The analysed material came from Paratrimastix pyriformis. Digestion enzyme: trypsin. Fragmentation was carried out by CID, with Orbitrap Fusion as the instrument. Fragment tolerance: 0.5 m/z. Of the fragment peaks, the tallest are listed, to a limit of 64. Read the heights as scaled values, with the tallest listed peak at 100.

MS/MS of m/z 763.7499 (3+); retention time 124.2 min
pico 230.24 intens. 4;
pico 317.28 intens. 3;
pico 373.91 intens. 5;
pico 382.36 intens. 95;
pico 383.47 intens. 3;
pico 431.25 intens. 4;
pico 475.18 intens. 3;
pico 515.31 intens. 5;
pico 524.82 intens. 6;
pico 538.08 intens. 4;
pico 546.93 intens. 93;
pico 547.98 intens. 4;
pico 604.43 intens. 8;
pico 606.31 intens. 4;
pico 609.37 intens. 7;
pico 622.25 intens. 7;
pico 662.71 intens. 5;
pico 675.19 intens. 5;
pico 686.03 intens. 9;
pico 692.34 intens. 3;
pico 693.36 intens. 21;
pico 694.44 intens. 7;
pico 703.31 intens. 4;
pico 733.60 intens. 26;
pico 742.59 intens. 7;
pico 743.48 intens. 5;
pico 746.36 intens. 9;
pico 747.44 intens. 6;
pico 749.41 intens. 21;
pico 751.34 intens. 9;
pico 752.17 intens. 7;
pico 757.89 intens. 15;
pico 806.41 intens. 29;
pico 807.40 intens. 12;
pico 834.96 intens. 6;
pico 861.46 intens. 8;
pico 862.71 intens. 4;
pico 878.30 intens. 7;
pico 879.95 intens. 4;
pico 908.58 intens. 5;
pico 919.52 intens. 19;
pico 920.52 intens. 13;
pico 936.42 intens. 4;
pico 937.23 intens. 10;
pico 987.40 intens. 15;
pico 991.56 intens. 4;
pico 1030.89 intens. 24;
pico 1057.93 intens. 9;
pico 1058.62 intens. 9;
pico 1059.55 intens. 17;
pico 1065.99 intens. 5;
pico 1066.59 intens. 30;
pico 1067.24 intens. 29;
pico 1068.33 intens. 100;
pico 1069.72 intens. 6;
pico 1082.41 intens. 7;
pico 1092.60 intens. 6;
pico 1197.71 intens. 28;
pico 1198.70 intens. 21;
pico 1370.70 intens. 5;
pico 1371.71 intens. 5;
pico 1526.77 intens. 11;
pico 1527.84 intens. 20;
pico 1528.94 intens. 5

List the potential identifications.
[+229.1629]-STGFALIYDTLDAC[+57.0215]K[+229.1629]R
ID confidence: confident
Alternative assignments: none found

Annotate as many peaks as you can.
382.36 (y4++), 546.93 (y7++), 806.41 (b6), 1197.71 (b9), 733.60 (y10-H2O++), 1198.70 (b9 13C), 693.36 (b5), 919.52 (b7), 987.40 (y15++), 757.89 (precursor-H2O+++), 920.52 (b7 13C), 807.40 (b6 13C), 1526.77 (b12), 746.36 (y4-NH3), 686.03 (y9++), 1057.93 (b15++), 861.46 (y5-NH3), 694.44 (b5 13C), 878.30 (y5), 622.25 (b4), 742.59 (y10++), 1092.60 (y7), 747.44 (y4-NH3 13C), 1370.70 (y9), 515.31 (y2-NH3), 1371.71 (y9 13C), 936.42 (y14++), 991.56 (y6), 317.28 (b1), 692.34 (y3), 475.18 (b3)

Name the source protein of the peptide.
40S ribosomal protein S24 (PAPYR_10156, A0ABQ8UAR0), residues 93 to 108.